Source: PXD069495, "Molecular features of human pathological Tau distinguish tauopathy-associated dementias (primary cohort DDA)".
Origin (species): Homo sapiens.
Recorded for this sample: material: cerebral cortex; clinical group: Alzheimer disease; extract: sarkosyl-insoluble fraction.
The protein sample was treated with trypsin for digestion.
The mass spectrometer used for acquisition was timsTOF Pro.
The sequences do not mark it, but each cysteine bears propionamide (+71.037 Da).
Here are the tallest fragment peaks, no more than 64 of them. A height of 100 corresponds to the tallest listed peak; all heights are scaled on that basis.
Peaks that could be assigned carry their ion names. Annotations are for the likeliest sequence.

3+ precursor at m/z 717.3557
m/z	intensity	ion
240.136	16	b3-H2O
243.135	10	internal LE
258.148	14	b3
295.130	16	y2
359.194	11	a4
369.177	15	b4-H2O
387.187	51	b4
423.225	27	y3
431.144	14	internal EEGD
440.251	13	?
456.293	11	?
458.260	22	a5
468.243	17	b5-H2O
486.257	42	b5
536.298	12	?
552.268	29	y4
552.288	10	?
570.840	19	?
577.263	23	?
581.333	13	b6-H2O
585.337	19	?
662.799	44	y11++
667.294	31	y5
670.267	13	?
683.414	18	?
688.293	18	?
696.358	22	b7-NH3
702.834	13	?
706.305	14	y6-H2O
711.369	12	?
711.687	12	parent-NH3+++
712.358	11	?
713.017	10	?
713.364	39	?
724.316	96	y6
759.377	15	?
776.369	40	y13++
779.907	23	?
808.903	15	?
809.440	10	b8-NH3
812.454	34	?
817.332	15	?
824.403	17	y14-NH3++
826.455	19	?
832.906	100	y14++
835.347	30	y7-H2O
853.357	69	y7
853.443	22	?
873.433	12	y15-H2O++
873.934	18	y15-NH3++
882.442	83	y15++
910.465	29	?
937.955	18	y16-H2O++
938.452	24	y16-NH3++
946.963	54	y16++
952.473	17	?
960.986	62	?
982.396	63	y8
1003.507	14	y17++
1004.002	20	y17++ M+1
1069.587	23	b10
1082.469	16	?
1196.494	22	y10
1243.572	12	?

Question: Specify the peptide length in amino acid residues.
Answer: It has 19 residues.

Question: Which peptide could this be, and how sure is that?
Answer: GSLEVLNLKDVEEGDEKFE - 99%